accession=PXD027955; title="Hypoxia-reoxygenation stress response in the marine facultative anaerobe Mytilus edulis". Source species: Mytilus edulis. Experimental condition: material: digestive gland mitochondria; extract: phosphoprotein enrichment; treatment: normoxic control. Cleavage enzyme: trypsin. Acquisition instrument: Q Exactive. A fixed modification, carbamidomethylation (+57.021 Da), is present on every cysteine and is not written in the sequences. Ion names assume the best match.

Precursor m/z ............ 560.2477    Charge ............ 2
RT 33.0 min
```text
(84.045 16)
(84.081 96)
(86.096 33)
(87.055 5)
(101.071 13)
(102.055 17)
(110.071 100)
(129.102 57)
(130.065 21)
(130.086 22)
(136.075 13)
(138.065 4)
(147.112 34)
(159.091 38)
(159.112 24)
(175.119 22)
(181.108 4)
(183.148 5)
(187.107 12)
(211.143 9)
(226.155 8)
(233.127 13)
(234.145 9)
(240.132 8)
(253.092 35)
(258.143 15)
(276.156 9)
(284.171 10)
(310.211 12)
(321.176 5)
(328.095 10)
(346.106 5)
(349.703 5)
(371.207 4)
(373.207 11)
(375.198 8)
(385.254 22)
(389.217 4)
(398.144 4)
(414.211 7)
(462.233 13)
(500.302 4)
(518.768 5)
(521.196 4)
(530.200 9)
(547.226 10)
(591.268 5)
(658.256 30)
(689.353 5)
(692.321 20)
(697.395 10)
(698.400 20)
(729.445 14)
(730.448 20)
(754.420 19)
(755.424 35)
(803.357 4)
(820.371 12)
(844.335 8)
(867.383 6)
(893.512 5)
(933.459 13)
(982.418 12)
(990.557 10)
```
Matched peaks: y1 +K (147.112); y2 +E (276.156); y3 +W (462.233); y7 (982.418); b2 +HD (253.092); b4 +YN (530.200); b5 +Q (658.256); b6 +W (844.335); y1-18 (129.102); y1-17 (130.086); y2-18 (258.143); b3-18 (398.144); DYNQ internal (521.196); immonium E-18 (84.045); immonium K-17 (84.081); immonium N (87.055); immonium Q (101.071); immonium E (102.055); immonium H (110.071); immonium Y (136.075); immonium W (159.091)
Top candidate: HDYNQWEK (0.99)
Intensity explained: 53% | Cleavages seen: 6 of 7 | Observed mass: 1118.481 Da